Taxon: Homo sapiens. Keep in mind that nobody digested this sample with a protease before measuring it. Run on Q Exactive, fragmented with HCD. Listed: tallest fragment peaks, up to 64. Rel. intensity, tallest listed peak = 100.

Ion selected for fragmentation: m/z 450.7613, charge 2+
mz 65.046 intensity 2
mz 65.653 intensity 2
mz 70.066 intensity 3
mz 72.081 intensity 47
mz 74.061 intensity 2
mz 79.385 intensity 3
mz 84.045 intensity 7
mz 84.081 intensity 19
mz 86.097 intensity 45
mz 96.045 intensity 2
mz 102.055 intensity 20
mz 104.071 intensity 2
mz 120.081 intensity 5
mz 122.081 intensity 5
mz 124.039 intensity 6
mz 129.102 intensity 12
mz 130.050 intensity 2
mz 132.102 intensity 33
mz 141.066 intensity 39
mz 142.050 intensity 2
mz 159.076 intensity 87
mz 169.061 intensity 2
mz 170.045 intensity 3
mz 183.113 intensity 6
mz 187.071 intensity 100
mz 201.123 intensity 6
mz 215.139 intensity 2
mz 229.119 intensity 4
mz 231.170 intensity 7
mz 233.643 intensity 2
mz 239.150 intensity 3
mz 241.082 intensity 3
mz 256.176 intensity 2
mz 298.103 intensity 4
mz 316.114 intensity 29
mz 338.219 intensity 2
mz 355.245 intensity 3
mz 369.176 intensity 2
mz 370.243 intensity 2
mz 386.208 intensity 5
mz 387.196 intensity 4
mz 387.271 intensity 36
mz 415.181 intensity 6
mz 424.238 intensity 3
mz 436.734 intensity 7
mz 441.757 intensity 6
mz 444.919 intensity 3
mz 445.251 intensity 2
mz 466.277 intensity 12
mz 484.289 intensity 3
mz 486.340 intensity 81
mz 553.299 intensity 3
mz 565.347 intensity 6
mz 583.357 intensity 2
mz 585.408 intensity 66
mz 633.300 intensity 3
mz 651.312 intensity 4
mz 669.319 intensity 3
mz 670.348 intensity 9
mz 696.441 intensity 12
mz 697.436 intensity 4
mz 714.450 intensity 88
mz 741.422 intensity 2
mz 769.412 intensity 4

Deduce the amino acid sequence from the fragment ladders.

A precursor at m/z 450.7613 with charge 2+ means a neutral mass of 899.508 Da.

The y series goes from the C-terminus, and its starting value is water plus a proton (19.018):
y1 132.102: +113.084 = L/I
y2 231.170: +99.068 = V
y3 387.271: +156.101 = R
y4 486.340: +99.069 = V
y5 585.408: +99.068 = V
y6 714.450: +129.042 = E
From the end of the y ladder to the whole peptide (MH+): 186.07 = tentatively W, or A + D, or E + G, order unknown

With a proton (1.007) as the starting point, the b ladder from the N-terminus reads:
b(n) 187.071: +186.064 = tentatively W, or A + D, or E + G, order unknown
b(n) 316.114: +129.043 = E
b(n) 415.181: +99.067 = V
b(n) 670.348: +255.167 = tentatively R + V, order unknown
b(n) 769.412: +99.064 = V
(MH+ - H2O) less the final b ion: 113.09 = L/I

The steps fix [gap 186.064]EVVRVL, where a mass stands for residues that they leave open. I and L are not distinguished.

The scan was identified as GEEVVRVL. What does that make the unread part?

Gap 186.064 -> GE (186.064)
Calculated mass 899.508 Da; observed 899.508 Da.

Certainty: near certain, 99%
Annotated peaks:
- y1, 132.102
- y2, 231.170
- y3, 387.271
- y4, 486.340
- y5, 585.408
- y6, 714.450
- b2, 187.071
- b3, 316.114
- b4, 415.181
- b6, 670.348
- b7, 769.412
- y3-17, 370.243
- y6-18, 696.441
- b2-18, 169.061
- b3-18, 298.103
- a2, 159.076
- a7, 741.422
- parent-18(2+), 441.757
- int EV-28, 201.123
- int EV, 229.119
- int VR, 256.176
- int VVR, 355.245
- int EVVR, 484.289
- V immonium, 72.081
- E-18 immonium, 84.045
- L/I immonium, 86.097
- E immonium, 102.055